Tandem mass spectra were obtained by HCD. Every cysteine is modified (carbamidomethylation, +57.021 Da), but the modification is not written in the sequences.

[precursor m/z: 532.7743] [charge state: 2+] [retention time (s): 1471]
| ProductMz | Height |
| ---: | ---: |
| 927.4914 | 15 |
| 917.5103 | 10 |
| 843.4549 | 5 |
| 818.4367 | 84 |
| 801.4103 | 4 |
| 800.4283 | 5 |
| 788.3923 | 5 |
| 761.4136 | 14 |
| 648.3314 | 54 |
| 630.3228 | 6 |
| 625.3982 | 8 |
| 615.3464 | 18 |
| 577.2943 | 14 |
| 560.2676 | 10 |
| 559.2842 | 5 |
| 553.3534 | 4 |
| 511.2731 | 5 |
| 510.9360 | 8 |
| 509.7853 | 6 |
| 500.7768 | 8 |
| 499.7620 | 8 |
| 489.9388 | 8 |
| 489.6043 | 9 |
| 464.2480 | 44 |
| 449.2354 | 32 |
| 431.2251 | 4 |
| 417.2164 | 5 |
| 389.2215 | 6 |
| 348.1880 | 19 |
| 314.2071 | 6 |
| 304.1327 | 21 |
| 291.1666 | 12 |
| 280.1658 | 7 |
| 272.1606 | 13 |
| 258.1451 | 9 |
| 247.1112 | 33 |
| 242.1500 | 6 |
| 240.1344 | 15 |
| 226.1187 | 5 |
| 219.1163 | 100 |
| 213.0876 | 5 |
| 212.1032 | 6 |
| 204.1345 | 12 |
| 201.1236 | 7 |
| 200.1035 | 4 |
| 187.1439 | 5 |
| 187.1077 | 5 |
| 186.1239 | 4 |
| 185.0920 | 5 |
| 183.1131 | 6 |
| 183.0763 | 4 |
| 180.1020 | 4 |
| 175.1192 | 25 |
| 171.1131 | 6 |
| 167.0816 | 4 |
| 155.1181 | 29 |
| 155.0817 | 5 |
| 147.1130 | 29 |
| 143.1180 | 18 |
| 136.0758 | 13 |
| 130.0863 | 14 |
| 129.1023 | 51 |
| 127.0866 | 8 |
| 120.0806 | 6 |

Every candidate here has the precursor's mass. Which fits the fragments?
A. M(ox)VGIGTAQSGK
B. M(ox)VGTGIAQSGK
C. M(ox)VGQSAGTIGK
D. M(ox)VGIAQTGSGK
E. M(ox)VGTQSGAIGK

Candidate D. Match counts for b and y ions: 10 for A, 8 for B, 7 for C, 13 for D and 7 for E.

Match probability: 99%
Fragment matches: a2 (219.1163), y9 (818.4367), y7 (648.3314), y1-H2O (129.1023), b2 (247.1112), y5 (449.2354), y1 (147.1130), b3 (304.1327), y4 (348.1880), int. GI-CO (143.1180), b3-CH4SO (240.1344), y6 (577.2943), y8 (761.4136), y1-NH3 (130.0863), y2 (204.1345), y3 (291.1666), y10 (917.5103), y6-NH3 (560.2676), parent-CH4SO++ (500.7768), a4 (389.2215), b2-CH4SO (183.1131), int. GIA (242.1500), y7-H2O (630.3228), int. GI (171.1131), y9-H2O (800.4283), y6-H2O (559.2842), y2-NH3 (187.1077), b4 (417.2164), int. AQ (200.1035), y2-H2O (186.1239), y9-NH3 (801.4103), y5-H2O (431.2251)